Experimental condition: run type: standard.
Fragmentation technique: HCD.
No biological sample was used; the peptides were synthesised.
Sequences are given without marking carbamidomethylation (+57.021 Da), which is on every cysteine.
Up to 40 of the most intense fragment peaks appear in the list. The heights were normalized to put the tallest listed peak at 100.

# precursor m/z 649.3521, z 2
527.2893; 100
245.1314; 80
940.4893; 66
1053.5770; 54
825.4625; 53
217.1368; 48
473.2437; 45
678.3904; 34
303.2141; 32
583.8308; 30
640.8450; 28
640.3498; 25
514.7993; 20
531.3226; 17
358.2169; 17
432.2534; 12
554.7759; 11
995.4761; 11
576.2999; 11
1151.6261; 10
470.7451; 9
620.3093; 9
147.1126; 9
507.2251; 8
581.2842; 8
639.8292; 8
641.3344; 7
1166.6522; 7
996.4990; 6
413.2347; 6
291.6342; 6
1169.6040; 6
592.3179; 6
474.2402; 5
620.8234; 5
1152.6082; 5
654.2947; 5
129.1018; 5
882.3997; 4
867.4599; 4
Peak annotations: 129.1018 y1-H2O | 147.1126 y1 | 217.1368 a2 | 245.1314 b2 | 303.2141 y2 | 358.2169 b3 | 413.2347 y6 2+ | 432.2534 y3 | 470.7451 y7 2+ | 473.2437 b4 | 527.2893 y8 2+ | 531.3226 y4 | 576.2999 b9 2+ | 583.8308 y9 2+ | 592.3179 a5 | 620.3093 b5 | 640.3498 p-H2O 2+ | 640.8450 p-NH3 2+ | 678.3904 y5 | 825.4625 y6 | 940.4893 y7 | 995.4761 b8 | 1053.5770 y8 | 1166.6522 y9
Interpretation: MLIDFFVERK (99%)
Modified residues: none | Elemental formula: C61H96N14O15S | Mass error: -0.3 ppm | Explained intensity: 85% | Backbone bonds with an ion: 9 of 9 | Measured neutral mass: 1296.690 Da